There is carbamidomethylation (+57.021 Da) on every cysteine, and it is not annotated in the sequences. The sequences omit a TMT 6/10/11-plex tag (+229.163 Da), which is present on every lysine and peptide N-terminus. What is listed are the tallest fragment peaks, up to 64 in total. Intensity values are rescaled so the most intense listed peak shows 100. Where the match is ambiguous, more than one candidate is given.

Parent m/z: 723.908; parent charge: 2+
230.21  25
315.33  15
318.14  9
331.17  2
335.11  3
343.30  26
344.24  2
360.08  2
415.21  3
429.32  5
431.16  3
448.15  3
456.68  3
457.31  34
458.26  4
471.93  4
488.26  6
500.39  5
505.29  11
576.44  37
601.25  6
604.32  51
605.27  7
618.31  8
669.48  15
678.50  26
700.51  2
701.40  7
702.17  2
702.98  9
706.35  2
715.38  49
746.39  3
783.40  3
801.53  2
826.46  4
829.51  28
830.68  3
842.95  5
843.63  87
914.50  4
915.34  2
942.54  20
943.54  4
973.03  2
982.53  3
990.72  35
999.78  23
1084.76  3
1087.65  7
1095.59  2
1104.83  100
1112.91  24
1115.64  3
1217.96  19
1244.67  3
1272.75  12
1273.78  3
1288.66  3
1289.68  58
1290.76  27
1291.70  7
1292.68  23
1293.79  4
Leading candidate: INFPQLGLCR [high, 99%]
Mods: only the fixed ones; Molecular formula: C62[13C]4H108N17[15N]O16S; Intensity explained: 71%; Bond coverage: 9 of 9; Protein match: WAP four-disulfide core domain protein 2 (WFDC2, Q14508); Neutral mass: 1445.801 Da; Termini: one end was not made by the enzyme; Order not shown by the fragments: none
Peaks accounted for: 1104.83 (y9) | 843.63 (y7) | 604.32 (b3) | 715.38 (prec-H2O(2+)) | 576.44 (a3) | 990.72 (y8) | 457.31 (b2) | 829.51 (b5) | 343.30 (b1) | 1112.91 (b8) | 999.78 (b7) | 942.54 (b6) | 315.33 (a1) | 1272.75 (b9) | 505.29 (y4) | 318.14 (y2-NH3) | 618.31 (y5) | 605.27 (b3 13C) | 701.40 (b4) | 1087.65 (y9-NH3) | 488.26 (y4-NH3) | 429.32 (a2) | 826.46 (y7-NH3) | 943.54 (b6 13C) | 458.26 (b2 13C) | 431.16 (y3-NH3) | 1084.76 (a8) | 335.11 (y2) | 448.15 (y3) | 982.53 (b7-NH3) | 1244.67 (a9) | 1273.78 (b9 13C) | 830.68 (b5 13C) | 746.39 (y6) | 801.53 (a5) | 1095.59 (b8-NH3)

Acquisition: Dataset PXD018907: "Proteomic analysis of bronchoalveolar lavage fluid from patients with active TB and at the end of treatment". Source organism: Homo sapiens. Cleavage enzyme: trypsin. Fragmentation: CID; instrument: Orbitrap Fusion Lumos. Fragment masses are of low resolution, good to about 0.5 m/z.